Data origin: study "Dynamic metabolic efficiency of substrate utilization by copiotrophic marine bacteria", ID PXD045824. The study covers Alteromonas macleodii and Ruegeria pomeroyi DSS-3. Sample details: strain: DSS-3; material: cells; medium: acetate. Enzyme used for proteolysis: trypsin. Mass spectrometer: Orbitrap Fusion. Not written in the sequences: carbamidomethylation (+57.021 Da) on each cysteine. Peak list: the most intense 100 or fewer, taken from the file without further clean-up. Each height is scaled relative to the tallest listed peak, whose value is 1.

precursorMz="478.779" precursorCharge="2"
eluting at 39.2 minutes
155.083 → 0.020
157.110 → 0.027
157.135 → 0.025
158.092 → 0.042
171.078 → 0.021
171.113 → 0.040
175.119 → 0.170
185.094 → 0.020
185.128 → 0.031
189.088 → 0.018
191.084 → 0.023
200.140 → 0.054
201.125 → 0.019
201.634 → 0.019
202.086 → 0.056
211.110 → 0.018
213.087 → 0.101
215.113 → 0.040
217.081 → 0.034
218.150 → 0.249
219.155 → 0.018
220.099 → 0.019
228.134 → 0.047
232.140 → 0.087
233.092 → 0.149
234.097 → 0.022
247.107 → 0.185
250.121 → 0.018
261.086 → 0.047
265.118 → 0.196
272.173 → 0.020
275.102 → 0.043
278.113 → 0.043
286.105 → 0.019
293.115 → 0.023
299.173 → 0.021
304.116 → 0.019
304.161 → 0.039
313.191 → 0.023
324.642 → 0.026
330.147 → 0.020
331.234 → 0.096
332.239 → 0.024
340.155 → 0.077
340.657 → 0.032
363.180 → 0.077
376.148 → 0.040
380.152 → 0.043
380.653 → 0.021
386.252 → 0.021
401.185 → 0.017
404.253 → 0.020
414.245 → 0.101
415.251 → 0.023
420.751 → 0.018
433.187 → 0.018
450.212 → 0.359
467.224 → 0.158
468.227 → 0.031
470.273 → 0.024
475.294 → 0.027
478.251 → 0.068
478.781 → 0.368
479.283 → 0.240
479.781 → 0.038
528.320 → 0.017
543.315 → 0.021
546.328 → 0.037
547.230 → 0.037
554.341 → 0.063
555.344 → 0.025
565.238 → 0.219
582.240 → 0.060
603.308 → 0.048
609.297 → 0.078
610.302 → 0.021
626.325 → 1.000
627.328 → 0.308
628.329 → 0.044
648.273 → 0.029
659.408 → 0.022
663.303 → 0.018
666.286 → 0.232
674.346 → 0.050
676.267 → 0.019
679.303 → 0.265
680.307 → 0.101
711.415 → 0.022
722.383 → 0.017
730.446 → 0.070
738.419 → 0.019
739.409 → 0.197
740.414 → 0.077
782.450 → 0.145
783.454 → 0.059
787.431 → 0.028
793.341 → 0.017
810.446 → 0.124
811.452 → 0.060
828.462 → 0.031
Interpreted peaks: 218.150 (y2), 331.234 (y3), 543.315 (y5), 414.245 (b4), 626.325 (b6), 739.409 (b7), 810.446 (b8), 200.140 (y2-H2O), 201.125 (y2-NH3), 609.297 (b6-NH3), 722.383 (b7-NH3), 386.252 (a4), 711.415 (a7), 782.450 (a8), 478.781 (precursor^2+), 219.155 (y2 13C), 332.239 (y3 13C), 415.251 (b4 13C), 479.283 (precursor^2+ 13C), 479.781 (precursor^2+ 13C2), 610.302 (b6-NH3 13C), 627.328 (b6 13C), 628.329 (b6 13C2), 740.414 (b7 13C), 783.454 (a8 13C), 811.452 (b8 13C)
Possible identities:
  RGVTPDIAK, 0.50
  RGVTPDLAK, 0.50
Mass alone cannot separate the I and L versions.
Precursor neutral mass: 955.543 Da
Apparently also in the isolation window: EYTDSMGR (2+), giving 175.119 (y1), 232.140 (y2), 293.115 (b2), 363.180 (y3), 450.212 (y4), 565.238 (y5), 666.286 (y6)